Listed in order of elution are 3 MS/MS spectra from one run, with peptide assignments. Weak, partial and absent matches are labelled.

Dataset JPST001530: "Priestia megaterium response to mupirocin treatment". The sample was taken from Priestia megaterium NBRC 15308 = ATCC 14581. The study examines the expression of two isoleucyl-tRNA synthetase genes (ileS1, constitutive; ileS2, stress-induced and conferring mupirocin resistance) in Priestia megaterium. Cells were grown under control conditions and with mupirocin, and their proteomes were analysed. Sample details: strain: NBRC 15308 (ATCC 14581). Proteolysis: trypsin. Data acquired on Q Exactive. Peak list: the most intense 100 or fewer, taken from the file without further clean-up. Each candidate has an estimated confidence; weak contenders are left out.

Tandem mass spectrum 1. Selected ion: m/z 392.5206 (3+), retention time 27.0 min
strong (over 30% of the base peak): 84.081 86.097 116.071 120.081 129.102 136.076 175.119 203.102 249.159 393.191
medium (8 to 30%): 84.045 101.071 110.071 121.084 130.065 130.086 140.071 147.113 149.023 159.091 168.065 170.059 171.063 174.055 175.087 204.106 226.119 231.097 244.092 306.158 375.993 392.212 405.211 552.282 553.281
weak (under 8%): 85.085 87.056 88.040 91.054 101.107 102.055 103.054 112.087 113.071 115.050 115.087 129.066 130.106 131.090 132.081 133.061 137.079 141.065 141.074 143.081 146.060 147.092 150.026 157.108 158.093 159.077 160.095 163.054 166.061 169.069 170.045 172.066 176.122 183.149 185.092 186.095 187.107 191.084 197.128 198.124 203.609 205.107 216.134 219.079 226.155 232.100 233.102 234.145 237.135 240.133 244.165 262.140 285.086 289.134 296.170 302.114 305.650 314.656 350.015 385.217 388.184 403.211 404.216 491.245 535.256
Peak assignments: nothing assigned
Likeliest peptide: no confident match
Measured neutral mass: 1174.540 Da

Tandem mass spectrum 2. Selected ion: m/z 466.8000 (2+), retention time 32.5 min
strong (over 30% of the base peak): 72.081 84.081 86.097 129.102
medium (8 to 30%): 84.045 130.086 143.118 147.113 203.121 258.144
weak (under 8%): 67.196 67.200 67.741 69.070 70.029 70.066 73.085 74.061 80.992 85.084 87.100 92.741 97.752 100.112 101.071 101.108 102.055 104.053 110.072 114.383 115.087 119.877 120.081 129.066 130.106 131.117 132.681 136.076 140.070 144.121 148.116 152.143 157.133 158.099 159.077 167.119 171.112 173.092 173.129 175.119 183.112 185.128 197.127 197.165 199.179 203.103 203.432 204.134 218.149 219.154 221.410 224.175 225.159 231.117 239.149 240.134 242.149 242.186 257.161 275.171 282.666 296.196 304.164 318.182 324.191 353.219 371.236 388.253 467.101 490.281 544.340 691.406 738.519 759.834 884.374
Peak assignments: 147.11 -> y(1) +K, 275.17 -> y(2) +Q, 388.25 -> y(3) +L, 544.34 -> y(5) +GV, 691.41 -> y(6) +F, 242.19 -> b(2) +KL, 129.10 -> y(1)-H2O, 130.09 -> y(1)-NH3, 257.16 -> y(2)-H2O, 258.14 -> y(2)-NH3, 224.18 -> b(2)-H2O, 225.16 -> b(2)-NH3, 371.24 -> b(3)-H2O, 101.11 -> a(1), 304.16 -> internal FGV, 318.18 -> internal LFG, 72.08 -> imm V, 84.05 -> imm Q-NH3, 84.08 -> imm K-NH3, 86.10 -> imm L/I, 101.07 -> imm Q, 120.08 -> imm F, 73.09 -> imm V isotope, 85.08 -> imm K-NH3 isotope, 87.10 -> imm L/I isotope, 130.11 -> y(1)-H2O isotope, 148.12 -> y(1) isotope
Likeliest peptide: KLFGVLQK
Probability: 80%
Next best: something unlisted, 20%
Measured neutral mass: 931.585 Da

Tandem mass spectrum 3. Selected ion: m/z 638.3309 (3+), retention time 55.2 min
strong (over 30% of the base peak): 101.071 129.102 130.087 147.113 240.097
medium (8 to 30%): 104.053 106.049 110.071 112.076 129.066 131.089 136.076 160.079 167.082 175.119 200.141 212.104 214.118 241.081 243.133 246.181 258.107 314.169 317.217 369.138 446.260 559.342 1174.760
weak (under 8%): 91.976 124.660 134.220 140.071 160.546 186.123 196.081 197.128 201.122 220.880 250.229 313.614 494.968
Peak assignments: nothing assigned
Likeliest peptide: none found
Measured neutral mass: 1911.971 Da